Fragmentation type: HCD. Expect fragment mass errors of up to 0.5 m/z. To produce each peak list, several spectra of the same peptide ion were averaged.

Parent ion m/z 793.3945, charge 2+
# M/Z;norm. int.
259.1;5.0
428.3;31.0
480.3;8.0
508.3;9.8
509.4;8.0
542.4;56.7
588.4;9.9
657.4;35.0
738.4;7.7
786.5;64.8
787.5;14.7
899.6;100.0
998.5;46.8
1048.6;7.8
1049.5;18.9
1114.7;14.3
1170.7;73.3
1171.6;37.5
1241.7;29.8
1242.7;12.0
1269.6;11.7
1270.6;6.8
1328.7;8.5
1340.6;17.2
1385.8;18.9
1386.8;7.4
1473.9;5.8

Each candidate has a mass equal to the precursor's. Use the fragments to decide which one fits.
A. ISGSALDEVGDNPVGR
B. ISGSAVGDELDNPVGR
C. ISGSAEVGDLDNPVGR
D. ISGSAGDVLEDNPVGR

The answer is D. Counting the matched b and y ions gives 7 for A, 8 for B, 7 for C and 11 for D.

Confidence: 99%
Matched peaks:
428.3  y4
542.4  y5
588.4  b7
657.4  y6
786.5  y7
787.5  y7 M+1
899.6  y8
998.5  y9
1170.7  y11
1171.6  y11 M+1
1241.7  y12
1242.7  y12 M+1
1328.7  y13
1385.8  y14
1386.8  y14 M+1